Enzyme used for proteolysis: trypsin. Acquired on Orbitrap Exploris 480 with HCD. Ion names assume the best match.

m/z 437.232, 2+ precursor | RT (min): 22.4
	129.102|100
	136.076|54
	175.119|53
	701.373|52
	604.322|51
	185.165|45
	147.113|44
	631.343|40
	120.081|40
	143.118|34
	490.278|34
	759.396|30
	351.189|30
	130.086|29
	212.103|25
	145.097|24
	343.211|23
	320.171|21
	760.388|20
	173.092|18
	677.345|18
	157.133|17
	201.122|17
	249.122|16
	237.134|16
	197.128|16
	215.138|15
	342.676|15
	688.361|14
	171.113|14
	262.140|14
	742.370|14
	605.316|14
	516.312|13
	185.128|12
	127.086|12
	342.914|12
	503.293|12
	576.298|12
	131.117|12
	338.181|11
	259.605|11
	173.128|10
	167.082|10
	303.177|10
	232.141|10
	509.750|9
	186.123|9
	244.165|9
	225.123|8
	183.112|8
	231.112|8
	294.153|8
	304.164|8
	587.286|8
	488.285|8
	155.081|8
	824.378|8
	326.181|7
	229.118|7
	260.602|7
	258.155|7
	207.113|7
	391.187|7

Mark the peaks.
175.119 → y1 +R
343.211 → y3 +PA
490.278 → y4 +F
604.322 → y5 +N
701.373 → y6 +P
351.189 → y6 2+
173.092 → b2 +AT
326.181 → y3-NH3
237.134 → y4-NH3 2+
587.286 → y5-NH3
294.153 → y5-NH3 2+
342.676 → y6-NH3 2+
155.081 → b2-H2O
145.097 → a2
120.081 → imm F

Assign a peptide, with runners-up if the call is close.
ATPNFPAR
Match probability: 0.99
Other possibilities: none in contention